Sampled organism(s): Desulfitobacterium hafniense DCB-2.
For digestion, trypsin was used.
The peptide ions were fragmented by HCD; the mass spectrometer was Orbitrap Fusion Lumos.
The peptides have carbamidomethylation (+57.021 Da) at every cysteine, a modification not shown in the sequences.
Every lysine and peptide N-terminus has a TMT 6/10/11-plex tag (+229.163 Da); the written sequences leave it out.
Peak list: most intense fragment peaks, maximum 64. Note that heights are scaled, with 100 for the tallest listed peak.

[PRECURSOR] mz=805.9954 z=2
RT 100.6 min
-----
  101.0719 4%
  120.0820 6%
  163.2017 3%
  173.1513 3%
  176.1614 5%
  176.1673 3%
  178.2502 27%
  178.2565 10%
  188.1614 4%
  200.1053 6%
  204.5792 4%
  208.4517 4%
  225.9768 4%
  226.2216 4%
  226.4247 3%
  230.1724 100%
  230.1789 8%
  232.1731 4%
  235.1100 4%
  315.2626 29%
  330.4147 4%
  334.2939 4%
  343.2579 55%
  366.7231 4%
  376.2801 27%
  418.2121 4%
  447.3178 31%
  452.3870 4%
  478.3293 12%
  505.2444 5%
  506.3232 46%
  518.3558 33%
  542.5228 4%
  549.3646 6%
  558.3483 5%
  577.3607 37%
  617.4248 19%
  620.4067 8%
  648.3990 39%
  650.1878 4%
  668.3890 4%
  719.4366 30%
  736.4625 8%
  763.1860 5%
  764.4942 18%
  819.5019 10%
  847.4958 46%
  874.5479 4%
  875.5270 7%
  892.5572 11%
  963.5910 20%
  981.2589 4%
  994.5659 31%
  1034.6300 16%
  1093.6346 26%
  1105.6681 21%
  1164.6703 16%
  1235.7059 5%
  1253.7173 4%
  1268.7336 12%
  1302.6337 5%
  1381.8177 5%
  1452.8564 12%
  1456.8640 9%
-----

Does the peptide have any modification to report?
Nope.

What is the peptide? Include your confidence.
LYAAAQFVAAK [99%]

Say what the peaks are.
376.2801 (y1) | 447.3178 (y2) | 518.3558 (y3) | 617.4248 (y4) | 764.4942 (y5) | 892.5572 (y6) | 963.5910 (y7) | 1034.6300 (y8) | 1105.6681 (y9) | 1268.7336 (y10) | 343.2579 (b1) | 506.3232 (b2) | 577.3607 (b3) | 648.3990 (b4) | 719.4366 (b5) | 847.4958 (b6) | 994.5659 (b7) | 1093.6346 (b8) | 1164.6703 (b9) | 1235.7059 (b10) | 875.5270 (y6-NH3) | 315.2626 (a1) | 478.3293 (a2) | 549.3646 (a3) | 620.4067 (a4) | 819.5019 (a6) | 200.1053 (int(AQ)) | 235.1100 (int(YA)) | 418.2121 (int(AAQF)) | 101.0719 (immonium Q) | 120.0820 (immonium F) | 230.1724 (tag ion)

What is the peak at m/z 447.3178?
mz=447.3178; ion=y2; description=the last 2 residues (AK), charge 1+

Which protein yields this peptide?
CoA-substrate-specific enzyme activase (Dhaf_2933, B8FYN3), residues 913 to 923.